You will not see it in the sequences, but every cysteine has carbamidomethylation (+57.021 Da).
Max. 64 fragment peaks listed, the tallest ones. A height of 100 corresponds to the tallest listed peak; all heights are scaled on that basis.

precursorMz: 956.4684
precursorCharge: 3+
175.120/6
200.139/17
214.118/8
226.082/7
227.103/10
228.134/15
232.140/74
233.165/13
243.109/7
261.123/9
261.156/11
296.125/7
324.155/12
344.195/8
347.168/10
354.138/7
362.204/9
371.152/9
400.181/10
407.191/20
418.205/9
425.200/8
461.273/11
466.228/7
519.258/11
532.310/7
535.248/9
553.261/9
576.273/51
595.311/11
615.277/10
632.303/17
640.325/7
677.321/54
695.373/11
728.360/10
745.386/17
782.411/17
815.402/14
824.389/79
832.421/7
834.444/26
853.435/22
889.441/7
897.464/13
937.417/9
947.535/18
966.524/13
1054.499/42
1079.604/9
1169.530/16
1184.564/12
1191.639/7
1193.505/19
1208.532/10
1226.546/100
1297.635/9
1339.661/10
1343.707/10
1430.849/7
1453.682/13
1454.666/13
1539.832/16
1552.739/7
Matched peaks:
y1	175.12
y2	232.14
y3	347.17
y4	418.21
y5	519.26
y6	576.27
y7	677.32
y8	824.39
y10	1054.50
y11	1169.53
y12	1226.55
y14	1453.68
y15	1552.74
b2	261.16
b5	632.30
b6	745.39
b7	832.42
b8	889.44
y9-H2O	937.42
y12-H2O	1208.53
b5-NH3	615.28
b6-NH3	728.36
b7-NH3	815.40
b11-H2O	1184.56
b12-H2O	1297.64
a2	233.17
a3	362.20
NI-CO internal	200.14
VN internal	214.12
PE internal	227.10
NI internal	228.13
NQ internal	243.11
NIGD internal	400.18
FTGT internal	407.19
Leading candidate: LFENQLSGPESLVNIGDVMFTGTADGR, probability 99%
Mods: none
Chemical formula: C124H195N33O43S
Intensity explained: 68%
Bonds covered: 18 of 26
Protein match: Adipocyte plasma membrane-associated protein (Apmap, G3H6Z8)
Position in protein: 93-119
Protein's organism: Cricetulus griseus
Order taken from the database: L1-F2, E3-Q5, P9-L12, N14-I15, V18-M19

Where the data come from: Source organism: Cricetulus griseus. Protein cleavage by trypsin. Mass spectrometer used: Q Exactive HF. Peaks come from MaxQuant's processed lists, in which most multiply charged fragments are given as 1+.